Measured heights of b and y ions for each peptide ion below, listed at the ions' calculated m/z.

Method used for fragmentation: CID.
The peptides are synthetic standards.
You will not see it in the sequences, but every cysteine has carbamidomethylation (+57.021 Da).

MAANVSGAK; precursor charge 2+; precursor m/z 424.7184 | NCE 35
[147.11,1] = y1
[203.08,28] = b2
[218.15,1] = y2
[231.14,1] = y5++
[274.12,9] = b3
[275.17,5] = y3
[288.16,1] = y6++
[323.68,1] = y7++
[359.20,1] = y8++
[362.20,12] = y4
[388.16,3] = b4
[461.27,6] = y5
[487.23,4] = b5
[574.27,1] = b6
[575.31,17] = y6
[631.29,1] = b7
[646.35,100] = y7
[702.32,2] = b8
[717.39,50] = y8

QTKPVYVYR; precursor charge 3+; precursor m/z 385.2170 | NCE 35
[169.59,2] = y2++
[175.12,7] = y1
[179.61,1] = b3++
[219.13,19] = y3++
[228.13,1] = b4++
[230.11,2] = b2
[277.67,5] = b5++
[300.66,48] = y4++
[338.18,83] = y2
[350.19,33] = y5++
[358.21,1] = b3
[359.20,17] = b6++
[398.72,6] = y6++
[408.73,5] = b7++
[437.25,100] = y3
[462.77,9] = y7++
[490.27,2] = b8++
[513.29,8] = y8++
[554.33,4] = b5
[600.31,52] = y4
[699.38,2] = y5
[717.39,4] = b6
[796.44,3] = y6
[816.46,1] = b7

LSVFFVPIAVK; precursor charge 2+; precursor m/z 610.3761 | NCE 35
[201.12,7] = b2
[246.18,1] = y2
[264.18,1] = y5++
[300.19,6] = b3
[317.22,2] = y3
[387.25,3] = y7++
[430.30,4] = y4
[447.26,15] = b4
[460.78,9] = y8++
[510.32,27] = y9++
[527.36,27] = y5
[553.83,46] = y10++
[594.33,39] = b5
[626.42,37] = y6
[693.40,15] = b6
[773.49,72] = y7
[790.45,4] = b7
[903.53,4] = b8
[920.56,100] = y8
[974.57,4] = b9
[1019.63,14] = y9
[1073.64,6] = b10
[1106.66,8] = y10

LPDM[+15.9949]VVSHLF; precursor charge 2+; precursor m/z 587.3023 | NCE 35
[166.09,3] = y1
[211.14,2] = b2
[279.17,16] = y2
[326.17,5] = b3
[351.20,1] = y6++
[416.23,12] = y3
[448.22,100] = b8++
[473.21,17] = b4
[482.23,9] = y8++
[503.26,25] = y4
[504.76,70] = b9++
[530.76,82] = y9++
[572.27,15] = b5
[602.33,13] = y5
[671.34,16] = b6
[701.40,10] = y6
[758.38,4] = b7
[848.43,6] = y7
[895.43,39] = b8
[963.46,11] = y8
[1008.52,12] = b9
[1060.51,4] = y9

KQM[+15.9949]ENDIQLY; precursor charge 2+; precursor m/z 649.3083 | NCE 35
[182.08,1] = y1
[257.16,1] = b2
[295.17,16] = y2
[324.14,1] = b5++
[381.66,1] = b6++
[404.20,1] = b3
[423.22,8] = y3
[438.20,4] = b7++
[502.23,24] = b8++
[533.24,4] = b4
[536.31,8] = y4
[558.77,100] = b9++
[647.28,1] = b5
[651.33,1] = y5
[762.31,4] = b6
[765.38,1] = y6
[875.39,24] = b7
[894.42,1] = y7
[1003.45,39] = b8
[1041.46,1] = y8
[1116.54,5] = b9
[1169.51,1] = y9

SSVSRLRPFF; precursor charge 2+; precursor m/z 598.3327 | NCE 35
[166.09,1] = y1
[175.07,3] = b2
[259.14,1] = b5++
[274.14,3] = b3
[313.15,18] = y2
[315.68,1] = b6++
[340.20,1] = y5++
[361.17,5] = b4
[393.73,69] = b7++
[410.21,46] = y3
[418.25,8] = y6++
[442.26,11] = b8++
[461.77,7] = y7++
[511.30,18] = y8++
[515.79,100] = b9++
[517.27,35] = b5
[554.82,9] = y9++
[566.31,47] = y4
[630.36,11] = b6
[679.39,77] = y5
[786.46,37] = b7
[835.49,2] = y6
[883.51,4] = b8
[922.53,2] = y7
[1021.59,1] = y8
[1030.58,9] = b9
[1108.63,1] = y9